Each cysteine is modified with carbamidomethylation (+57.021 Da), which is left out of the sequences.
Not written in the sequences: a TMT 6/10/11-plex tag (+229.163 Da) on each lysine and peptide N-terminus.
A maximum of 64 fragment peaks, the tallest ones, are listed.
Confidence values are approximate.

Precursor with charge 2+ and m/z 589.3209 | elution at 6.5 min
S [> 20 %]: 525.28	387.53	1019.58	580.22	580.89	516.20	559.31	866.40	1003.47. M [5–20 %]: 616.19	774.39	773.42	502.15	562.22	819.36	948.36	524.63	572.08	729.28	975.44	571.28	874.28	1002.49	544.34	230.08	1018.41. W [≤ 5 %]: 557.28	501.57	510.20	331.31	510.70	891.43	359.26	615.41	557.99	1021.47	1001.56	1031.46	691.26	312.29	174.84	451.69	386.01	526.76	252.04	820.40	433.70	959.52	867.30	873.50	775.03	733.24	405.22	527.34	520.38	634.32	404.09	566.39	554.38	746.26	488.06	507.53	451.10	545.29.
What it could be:
- EQELHHR - 95%
Molecular formula: C47[13C]4H81N16[15N]O15
Precursor error: +5.9 ppm
Bonds covered: 6 of 6
Source protein: Chaperone protein ClpB (clpB, P63285)
Protein's organism: Escherichia coli
Order not fixed by the main ion series: none
Peaks accounted for: b1 359.26, b6²⁺ 502.15, y4 562.22, p-H2O²⁺ 580.22, b3 616.19, y5 691.26, b4 729.28, y6 819.36, y6 isotope 820.40, b5 866.40, b5 isotope 867.30, a6 975.44, b6 1003.47

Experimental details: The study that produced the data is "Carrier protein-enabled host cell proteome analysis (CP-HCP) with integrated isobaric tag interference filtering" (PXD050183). Sample origin: Escherichia coli. Sample conditions: strain: DH5-alpha; material: cell lysate digest; medium: LB broth. The protein sample was treated with trypsin for digestion. Tandem mass spectra were obtained on Orbitrap Fusion by means of CID fragmentation. Expect fragment mass errors of up to 0.5 m/z.